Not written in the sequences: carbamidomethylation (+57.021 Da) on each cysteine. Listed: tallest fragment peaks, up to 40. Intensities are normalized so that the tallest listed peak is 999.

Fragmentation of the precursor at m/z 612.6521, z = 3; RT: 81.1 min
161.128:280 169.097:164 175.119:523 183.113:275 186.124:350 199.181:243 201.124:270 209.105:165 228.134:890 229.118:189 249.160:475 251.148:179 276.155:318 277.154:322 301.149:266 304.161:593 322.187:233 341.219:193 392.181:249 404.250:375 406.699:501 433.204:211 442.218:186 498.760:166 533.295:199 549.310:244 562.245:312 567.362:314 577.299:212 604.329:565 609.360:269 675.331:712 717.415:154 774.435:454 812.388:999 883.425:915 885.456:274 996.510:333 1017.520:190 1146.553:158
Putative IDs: not identified
Neutral mass: 1834.934 Da

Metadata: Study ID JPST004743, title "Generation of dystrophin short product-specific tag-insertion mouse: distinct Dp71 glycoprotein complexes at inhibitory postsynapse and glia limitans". The sample originates from Mus musculus. The study built a mouse with a hemagglutinin (HA) tag inserted specifically into the short dystrophin product Dp71, to follow native Dp71 expression in the brain. Anti-HA pull-downs were used to find Dp71 binding partners in synaptic and glial complexes. The one run deposited comes from the tag-insertion (transgenic) mouse. Enzymatic digestion was performed using trypsin. How were the spectra acquired? On Q Exactive, using HCD.